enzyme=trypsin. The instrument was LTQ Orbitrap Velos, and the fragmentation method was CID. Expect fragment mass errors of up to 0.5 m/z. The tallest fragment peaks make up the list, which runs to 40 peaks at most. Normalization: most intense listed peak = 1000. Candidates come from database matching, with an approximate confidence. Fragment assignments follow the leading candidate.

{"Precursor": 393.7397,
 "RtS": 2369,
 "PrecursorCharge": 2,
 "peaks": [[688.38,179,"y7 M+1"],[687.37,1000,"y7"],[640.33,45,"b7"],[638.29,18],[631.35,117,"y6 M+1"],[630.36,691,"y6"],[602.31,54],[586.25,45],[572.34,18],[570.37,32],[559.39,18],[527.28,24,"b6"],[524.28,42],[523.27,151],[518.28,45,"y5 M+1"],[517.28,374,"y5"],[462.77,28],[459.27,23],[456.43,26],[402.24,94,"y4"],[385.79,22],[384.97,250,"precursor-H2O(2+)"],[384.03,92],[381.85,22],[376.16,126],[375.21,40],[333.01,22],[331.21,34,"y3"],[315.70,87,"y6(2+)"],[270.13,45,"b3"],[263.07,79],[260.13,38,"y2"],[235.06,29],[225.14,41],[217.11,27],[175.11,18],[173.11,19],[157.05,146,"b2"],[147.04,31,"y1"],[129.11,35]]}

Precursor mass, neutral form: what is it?
Applying (m/z − 1.00728) × 2 yields 785.465 Da.

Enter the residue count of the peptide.
Residue count: 8.

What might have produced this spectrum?
VGLDAALK
Probability: 99%

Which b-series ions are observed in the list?
b2, b3, b6 and b7.